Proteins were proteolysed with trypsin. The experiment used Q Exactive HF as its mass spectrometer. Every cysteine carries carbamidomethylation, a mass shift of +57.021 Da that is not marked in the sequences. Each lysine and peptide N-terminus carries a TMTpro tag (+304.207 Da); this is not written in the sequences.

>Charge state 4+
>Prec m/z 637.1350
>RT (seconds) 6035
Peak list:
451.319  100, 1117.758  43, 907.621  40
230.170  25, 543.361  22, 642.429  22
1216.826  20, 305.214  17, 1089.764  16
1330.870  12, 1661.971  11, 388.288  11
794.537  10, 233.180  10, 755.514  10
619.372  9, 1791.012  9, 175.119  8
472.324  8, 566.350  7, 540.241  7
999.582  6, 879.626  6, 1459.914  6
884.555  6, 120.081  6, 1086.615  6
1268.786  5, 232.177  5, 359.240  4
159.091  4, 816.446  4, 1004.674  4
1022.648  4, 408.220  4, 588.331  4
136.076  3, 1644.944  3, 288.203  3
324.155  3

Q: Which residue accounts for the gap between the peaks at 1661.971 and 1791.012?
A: The step is 129.041; glutamate (E) has residue mass 129.043 and matches it.

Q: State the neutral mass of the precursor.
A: It comes to 2544.511 Da, via (m/z − 1.00728) × 4.

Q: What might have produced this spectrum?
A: GKLPIVNESDELVAIIAR
Match probability: 99%
Not ruled out: none close

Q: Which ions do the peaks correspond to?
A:
  175.119 y1
  305.214 whole tag
  359.240 y3
  472.324 y4
  543.361 y5
  642.429 y6
  755.514 y7
  794.537 b2
  879.626 a3
  884.555 y8
  907.621 b3
  999.582 y9
  1004.674 b4
  1086.615 y10
  1089.764 a5
  1117.758 b5
  1216.826 b6
  1330.870 b7
  1459.914 b8
  1644.944 b10-NH3
  1661.971 b10
  1791.012 b11

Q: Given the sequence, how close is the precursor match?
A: Expected m/z 637.1357; deviation -1.1 ppm.

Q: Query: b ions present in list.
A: b2, b3, b4, b5, b6, b7, b8, b10 and b11.

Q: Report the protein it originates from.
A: Inosine-5'-monophosphate dehydrogenase 2 (Impdh2, E9PU28), residues 207 to 224.